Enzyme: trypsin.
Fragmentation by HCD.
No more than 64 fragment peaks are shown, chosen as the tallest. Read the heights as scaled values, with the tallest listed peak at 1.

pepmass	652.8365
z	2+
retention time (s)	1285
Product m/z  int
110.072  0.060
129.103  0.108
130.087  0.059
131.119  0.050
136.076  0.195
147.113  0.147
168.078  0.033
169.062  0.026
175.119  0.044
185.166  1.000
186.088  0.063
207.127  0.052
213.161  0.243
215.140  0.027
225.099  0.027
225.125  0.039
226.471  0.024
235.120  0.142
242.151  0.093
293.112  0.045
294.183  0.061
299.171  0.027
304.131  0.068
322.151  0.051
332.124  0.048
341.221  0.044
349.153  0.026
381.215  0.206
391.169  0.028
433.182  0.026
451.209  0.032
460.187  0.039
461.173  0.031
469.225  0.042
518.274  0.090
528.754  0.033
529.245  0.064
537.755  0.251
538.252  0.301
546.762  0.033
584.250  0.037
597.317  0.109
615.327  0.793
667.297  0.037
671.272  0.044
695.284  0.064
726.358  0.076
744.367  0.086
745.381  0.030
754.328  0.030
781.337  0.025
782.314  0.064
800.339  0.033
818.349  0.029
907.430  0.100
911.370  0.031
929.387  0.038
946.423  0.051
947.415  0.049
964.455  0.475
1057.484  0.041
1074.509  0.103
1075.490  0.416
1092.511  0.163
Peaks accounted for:
ion	m/z
y1 +K	147.113
y2 +F	294.183
y3 +S	381.215
y4 +H	518.274
y5 +P	615.327
y6 +E	744.367
y7 +Y	907.430
y8 +G	964.455
y9 +Q	1092.511
y9²⁺	546.762
b2 +VI	213.161
b3 +Q	341.221
y1-H2O	129.103
y1-NH3	130.087
y5-H2O	597.317
y6-H2O	726.358
y9-H2O	1074.509
y9-NH3	1075.490
y9-H2O²⁺	537.755
y9-NH3²⁺	538.252
a2	185.166
int(QG)	186.088
int(HS)	225.099
int(PH)	235.120
int(IQ)	242.151
int(YE)	293.112
int(IQG)	299.171
int(PHS)	322.151
int(QGY)	349.153
imm. H	110.072
imm. Y	136.076
Match: VIQGYEPHSFK (99%)
Modified residues: none
Elemental formula: C61H89N15O17
Calculated mass: 1303.6561 Da
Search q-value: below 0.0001
Measured neutral mass: 1303.658 Da
Residues the ladder does not order: V1-I2